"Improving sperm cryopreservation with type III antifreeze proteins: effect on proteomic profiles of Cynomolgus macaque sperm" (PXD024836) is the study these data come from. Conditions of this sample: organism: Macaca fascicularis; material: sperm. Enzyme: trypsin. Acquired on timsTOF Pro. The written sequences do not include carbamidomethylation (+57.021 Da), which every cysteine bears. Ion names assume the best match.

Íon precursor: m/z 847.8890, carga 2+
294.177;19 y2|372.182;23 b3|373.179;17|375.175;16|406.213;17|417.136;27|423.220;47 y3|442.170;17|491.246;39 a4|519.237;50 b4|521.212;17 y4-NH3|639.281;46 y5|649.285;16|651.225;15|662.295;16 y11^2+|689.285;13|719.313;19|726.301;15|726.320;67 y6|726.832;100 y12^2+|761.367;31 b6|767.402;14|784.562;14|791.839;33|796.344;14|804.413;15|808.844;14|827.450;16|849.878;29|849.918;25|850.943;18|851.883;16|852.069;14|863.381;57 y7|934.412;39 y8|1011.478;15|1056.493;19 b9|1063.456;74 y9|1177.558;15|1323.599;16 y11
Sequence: IEEFIEAHSTDEFK
Confidence: likely, 65%
Runners-up: IEEFLEAHSTDEFK (unlikely, 30%)
These differ only by I and L, which have the same mass.